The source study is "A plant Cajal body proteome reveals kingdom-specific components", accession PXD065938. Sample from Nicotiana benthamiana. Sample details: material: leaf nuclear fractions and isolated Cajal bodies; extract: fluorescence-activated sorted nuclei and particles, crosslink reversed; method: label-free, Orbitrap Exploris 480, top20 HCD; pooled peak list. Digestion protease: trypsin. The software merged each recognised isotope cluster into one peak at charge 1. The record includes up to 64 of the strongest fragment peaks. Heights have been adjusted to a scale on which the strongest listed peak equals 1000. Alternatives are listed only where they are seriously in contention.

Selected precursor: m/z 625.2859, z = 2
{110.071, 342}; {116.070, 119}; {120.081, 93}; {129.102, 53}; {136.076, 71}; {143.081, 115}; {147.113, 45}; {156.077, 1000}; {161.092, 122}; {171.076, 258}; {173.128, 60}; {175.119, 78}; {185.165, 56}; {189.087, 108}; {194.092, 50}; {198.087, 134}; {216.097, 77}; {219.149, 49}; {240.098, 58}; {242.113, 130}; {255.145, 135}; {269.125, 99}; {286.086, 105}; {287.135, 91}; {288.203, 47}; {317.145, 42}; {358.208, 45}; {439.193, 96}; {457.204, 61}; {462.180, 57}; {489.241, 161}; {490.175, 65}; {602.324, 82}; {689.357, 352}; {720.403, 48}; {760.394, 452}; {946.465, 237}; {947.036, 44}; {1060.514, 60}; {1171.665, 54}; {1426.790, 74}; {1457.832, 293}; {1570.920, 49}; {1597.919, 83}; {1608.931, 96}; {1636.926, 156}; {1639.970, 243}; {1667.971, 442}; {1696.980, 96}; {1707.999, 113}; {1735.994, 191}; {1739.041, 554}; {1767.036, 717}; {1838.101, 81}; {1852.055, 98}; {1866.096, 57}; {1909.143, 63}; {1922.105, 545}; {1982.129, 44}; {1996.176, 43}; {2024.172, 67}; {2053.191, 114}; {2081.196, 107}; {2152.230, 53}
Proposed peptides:
* [Acetyl]-M[Oxidation]NWASLGAGER 90%
Modified residues: acetylation on the N-terminus and oxidation on M1
Chemical formula: C52H80N16O18S
Calculated monoisotopic mass: 1248.5557 Da
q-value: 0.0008
Neutral mass: 1248.557 Da
Fragment matches:
y_1: 175.119
b_2-CH4SO: 240.098
b_2-H2O: 286.086
y_2-NH3: 287.135
a_3: 462.180
y_5: 489.241
b_3: 490.175
y_6: 602.324
y_7: 689.357
y_8: 760.394
y_9: 946.465
y_10: 1060.514